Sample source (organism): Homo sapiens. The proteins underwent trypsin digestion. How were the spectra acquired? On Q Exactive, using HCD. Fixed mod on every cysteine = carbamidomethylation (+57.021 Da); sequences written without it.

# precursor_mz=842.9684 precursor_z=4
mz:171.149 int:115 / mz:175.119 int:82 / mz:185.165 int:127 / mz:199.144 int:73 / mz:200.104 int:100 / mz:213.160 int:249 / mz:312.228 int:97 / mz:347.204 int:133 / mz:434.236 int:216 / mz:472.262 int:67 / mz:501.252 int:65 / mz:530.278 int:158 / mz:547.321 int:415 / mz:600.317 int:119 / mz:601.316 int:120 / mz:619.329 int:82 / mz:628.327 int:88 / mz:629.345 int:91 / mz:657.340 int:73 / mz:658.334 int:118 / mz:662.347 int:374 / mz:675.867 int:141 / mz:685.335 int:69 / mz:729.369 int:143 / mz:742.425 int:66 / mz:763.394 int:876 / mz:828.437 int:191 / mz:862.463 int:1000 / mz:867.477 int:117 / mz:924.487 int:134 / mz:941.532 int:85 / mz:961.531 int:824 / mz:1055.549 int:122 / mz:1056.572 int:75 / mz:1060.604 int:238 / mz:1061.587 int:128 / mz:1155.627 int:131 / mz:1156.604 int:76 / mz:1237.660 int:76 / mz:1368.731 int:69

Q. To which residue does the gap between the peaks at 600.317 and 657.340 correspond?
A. The step is 57.023; glycine (G) has residue mass 57.021 and matches it.

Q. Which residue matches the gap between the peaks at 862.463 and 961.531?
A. The two peaks differ by 99.068; this matches valine (V), residue mass 99.068.

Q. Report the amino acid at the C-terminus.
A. R, arginine.

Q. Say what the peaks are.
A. 171.149 is VV-CO internal; 175.119 is y1; 185.165 is a2; 199.144 is VV internal; 200.104 is AQ internal; 213.160 is b2; 312.228 is b3; 347.204 is y3; 434.236 is y4; 472.262 is b4; 547.321 is y5; 600.317 is b6; 629.345 is a7; 657.340 is b7; 662.347 is y6; 763.394 is y7; 862.463 is y8; 867.477 is b9; 961.531 is y9; 1055.549 is b11; 1060.604 is y10; 1368.731 is b14

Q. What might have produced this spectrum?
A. VLVCGAGPIGMVTLLVAKAMGAAQVVVTDLSATR
Confidence in the match: very high, 99%

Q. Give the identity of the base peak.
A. m/z 862.463 corresponds to y8, i.e. the last 8 residues (VTDLSATR), charge 1+.

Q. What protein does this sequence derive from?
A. Sorbitol dehydrogenase (SORD, Q00796), residues 176 to 209.